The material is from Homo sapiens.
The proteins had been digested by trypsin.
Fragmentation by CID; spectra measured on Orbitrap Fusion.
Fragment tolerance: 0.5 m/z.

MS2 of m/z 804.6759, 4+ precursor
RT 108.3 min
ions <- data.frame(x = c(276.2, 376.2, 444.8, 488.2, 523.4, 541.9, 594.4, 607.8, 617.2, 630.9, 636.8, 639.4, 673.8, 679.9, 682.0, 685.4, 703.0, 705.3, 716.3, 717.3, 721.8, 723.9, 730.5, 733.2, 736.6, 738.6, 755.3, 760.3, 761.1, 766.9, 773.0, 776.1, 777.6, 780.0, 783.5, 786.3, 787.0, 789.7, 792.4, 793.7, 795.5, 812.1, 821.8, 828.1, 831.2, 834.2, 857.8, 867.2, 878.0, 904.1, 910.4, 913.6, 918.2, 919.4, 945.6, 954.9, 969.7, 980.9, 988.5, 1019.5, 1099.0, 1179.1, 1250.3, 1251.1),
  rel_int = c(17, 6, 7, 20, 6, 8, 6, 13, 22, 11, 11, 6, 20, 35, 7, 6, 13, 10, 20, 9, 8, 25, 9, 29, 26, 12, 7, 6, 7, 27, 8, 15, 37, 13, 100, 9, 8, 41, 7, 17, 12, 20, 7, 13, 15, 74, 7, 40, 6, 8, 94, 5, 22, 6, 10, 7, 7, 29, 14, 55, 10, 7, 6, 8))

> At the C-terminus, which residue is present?
Arginine, written R.

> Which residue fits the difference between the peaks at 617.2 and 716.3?
The difference is 99.1, which corresponds to valine (V), residue mass 99.1.

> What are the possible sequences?
(tmt)-K(tmt)LGPGRPLPTFPTSEC(cam)TSDVEPDTR - 99%

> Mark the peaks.
b21+++ = 910.4, b19+++ = 834.2, y9+ or b15++ = 1019.5, b20+++ = 867.2, b15+++ = 679.9, b16+++ = 733.2, b23+++ = 980.9, b17+++ = 766.9, y8+ = 918.2, y5+ = 617.2, y6+ = 716.3, b11++ = 812.1, y4+ = 488.2, y2+ = 276.2, b13+++ = 607.8, b10++ = 738.6, b14+++ = 636.8, b16++ = 1099.0, b14-H2O++ = 945.6, y6+ 13C = 717.3, b19++ = 1251.1, y17++ = 969.7, b8++ = 639.4, y8+ 13C = 919.4

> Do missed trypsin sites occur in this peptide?
The count is 1, after K1.

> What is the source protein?
ATP-dependent RNA helicase DDX54 (DDX54, Q8TDD1), residues 58 to 82.

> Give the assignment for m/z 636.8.
m/z: 636.8 | Ion: b14+++ | Description: the first 14 residues (KLGPGRPLPTFPTS), charge 3+

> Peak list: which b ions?
b8, b10, b11, b13, b14, b15, b16, b17, b19, b20, b21 and b23.